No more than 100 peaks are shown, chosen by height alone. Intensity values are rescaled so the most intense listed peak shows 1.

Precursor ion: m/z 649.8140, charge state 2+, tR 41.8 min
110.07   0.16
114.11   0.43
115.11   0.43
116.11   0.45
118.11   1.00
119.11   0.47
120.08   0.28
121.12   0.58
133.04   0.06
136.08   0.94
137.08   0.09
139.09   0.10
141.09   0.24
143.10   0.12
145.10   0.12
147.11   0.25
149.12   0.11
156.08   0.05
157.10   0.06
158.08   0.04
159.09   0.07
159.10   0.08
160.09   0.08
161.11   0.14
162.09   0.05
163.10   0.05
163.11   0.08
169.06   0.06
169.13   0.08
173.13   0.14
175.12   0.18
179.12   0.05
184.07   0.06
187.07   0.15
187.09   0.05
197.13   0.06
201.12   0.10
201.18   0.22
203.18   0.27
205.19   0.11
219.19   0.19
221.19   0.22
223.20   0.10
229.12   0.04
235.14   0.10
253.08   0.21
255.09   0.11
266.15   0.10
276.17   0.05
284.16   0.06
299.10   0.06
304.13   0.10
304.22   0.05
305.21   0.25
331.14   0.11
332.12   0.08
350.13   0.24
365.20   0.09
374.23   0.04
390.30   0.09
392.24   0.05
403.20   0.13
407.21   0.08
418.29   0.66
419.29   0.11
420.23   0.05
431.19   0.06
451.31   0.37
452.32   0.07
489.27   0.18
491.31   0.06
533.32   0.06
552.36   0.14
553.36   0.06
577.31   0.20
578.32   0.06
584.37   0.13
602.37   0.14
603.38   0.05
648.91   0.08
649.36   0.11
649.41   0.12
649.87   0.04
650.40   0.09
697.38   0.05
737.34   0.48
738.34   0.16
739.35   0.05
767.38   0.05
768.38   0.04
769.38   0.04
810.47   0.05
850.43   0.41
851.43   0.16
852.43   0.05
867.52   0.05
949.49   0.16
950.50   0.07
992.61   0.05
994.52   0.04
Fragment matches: 118.11 = reporter ion, 136.08 = imm. Y, 121.12 = reporter ion, 737.34 = y6, 119.11 = reporter ion, 116.11 = reporter ion, 114.11 = reporter ion, 115.11 = reporter ion, 850.43 = y7, 350.13 = b3, 577.31 = y5, 175.12 = y1, 851.43 = y7 isotope, 949.49 = y8, 738.34 = y6 isotope, 187.07 = b2, 403.20 = int GIMT, 331.14 = int IC[Carbamidomethyl]G, 137.08 = imm. Y isotope, 332.12 = b3-H2O, 407.21 = y3, 950.50 = y8 isotope, 431.19 = b4-H2O, 169.06 = b2-H2O, 133.04 = imm. C(cam), 578.32 = y5 isotope, 739.35 = y6 2nd isotope, 852.43 = y7 2nd isotope, 276.17 = y2
Possible peptides:
1. EGYVIC[Carbamidomethyl]GIMTR (confidence 99%)
Monoisotopic mass: 1297.6159 Da; Error: -1.9 ppm; Intensity explained: 48%; Protein's organism: Penaeus vannamei; Observed mass: 1297.613 Da

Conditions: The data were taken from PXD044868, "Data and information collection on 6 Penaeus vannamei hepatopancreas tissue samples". The sample was obtained from Penaeus vannamei. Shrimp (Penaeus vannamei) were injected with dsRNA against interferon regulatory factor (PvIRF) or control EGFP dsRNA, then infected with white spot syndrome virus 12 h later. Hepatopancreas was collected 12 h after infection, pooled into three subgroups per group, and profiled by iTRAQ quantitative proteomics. Proteins were digested with trypsin. MS used: Q Exactive HF.